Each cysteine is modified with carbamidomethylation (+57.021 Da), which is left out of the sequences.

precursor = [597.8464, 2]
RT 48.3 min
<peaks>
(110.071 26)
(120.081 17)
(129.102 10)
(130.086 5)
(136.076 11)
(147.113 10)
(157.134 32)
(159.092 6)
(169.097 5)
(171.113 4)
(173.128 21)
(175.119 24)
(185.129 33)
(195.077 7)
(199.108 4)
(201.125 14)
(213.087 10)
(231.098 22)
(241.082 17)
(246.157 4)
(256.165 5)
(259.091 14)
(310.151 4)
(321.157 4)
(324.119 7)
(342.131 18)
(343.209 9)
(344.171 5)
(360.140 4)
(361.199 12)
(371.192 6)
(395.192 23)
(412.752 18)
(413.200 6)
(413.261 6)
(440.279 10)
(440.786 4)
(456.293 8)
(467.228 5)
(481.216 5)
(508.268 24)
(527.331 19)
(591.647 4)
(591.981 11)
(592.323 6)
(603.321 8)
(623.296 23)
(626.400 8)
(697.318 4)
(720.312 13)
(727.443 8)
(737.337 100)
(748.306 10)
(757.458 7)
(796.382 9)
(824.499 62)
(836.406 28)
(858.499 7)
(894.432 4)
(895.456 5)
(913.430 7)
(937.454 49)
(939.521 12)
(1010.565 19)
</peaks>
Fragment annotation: 175.119 -> y1, 246.157 -> y2, 343.209 -> y3, 456.293 -> y4, 527.331 -> y5, 626.400 -> y6, 727.443 -> y7, 824.499 -> y8, 412.752 -> y8^2, 939.521 -> y9, 1010.565 -> y10, 185.129 -> b2, 256.165 -> b3, 371.192 -> b4, 157.134 -> a2, 413.200 -> int(DPTV)
Peptide call: ALADPTVALPAR
Confidence: 0.99
Elemental formula: C53H91N15O16
Explained intensity: 30%
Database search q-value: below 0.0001
Taxon: Mus musculus
Precursor neutral mass: 1193.678 Da
Residues whose order the peaks leave open: A1-L2
Apparently also in the isolation window: EETVNDFWR (2+, m/z 598.27): 259.091 -> b2, 360.140 -> b3, 361.199 -> y2, 508.268 -> y3, 623.296 -> y4, 737.337 -> y5, 836.406 -> y6, 937.454 -> y7

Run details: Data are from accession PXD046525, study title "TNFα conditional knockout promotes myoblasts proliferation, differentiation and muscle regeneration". The sample was sourced from Mus musculus. Sample conditions: material: primary myoblasts; genotype: floxed control (Tnf flox); time: 2 days differentiation; extract: cytoplasmic protein fraction. Enzyme: trypsin. Instrument = Orbitrap Exploris 480; fragmentation = HCD.